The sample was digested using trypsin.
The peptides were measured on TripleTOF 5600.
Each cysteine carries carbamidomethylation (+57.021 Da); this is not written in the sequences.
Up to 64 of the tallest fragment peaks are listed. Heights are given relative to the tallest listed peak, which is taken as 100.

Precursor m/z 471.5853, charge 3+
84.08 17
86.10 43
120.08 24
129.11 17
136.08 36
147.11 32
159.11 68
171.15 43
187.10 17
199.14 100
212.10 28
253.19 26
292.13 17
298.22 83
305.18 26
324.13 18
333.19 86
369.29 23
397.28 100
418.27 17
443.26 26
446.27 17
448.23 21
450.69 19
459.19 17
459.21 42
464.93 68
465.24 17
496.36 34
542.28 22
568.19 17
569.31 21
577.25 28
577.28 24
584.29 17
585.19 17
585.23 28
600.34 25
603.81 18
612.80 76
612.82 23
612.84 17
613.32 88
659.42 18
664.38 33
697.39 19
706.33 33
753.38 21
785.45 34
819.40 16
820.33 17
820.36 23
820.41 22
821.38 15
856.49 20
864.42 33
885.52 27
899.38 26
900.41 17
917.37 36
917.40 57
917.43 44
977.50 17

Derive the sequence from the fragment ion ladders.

Neutral mass 1411.734 Da (precursor m/z 471.5853, 3+).

The y ions, taken from the C-terminus, build up from water plus a proton (19.018):
y1 147.11: +128.09 = K
y2 333.19: +186.08 = W
y3 448.23: +115.04 = D
y4 577.25: +129.02 = E
y? 917.40: +340.15 = residues left unassigned
Subtract the last y ion from the whole peptide (MH+): 495.34 = residues left unassigned

b-ion ladder, read starting at the N-terminus, from a single proton (1.007):
b2 199.14: +198.13 = tentatively V + V
b3 298.22: +99.08 = V
b4 397.28: +99.06 = V
b5 496.36: +99.08 = V

What the steps support is <198.13>VVV<340.15>EDWK; they leave the rest open.

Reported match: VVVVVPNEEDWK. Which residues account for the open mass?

198.13: VV, 198.137 by calculation
340.15: PNE, 340.138 by calculation
Its calculated mass is 1411.735 Da, and the precursor gives 1411.734.

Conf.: 99%
Peaks accounted for:
y1 +K	147.11
y2 +W	333.19
y3 +D	448.23
y4 +E	577.25
y6 +NE	820.36
y7 +P	917.40
b2 +VV	199.14
b3 +V	298.22
b4 +V	397.28
b5 +V	496.36
y7-H2O	899.38
y7-NH3²⁺	450.69
a2	171.15
a4	369.29
immonium K-NH3	84.08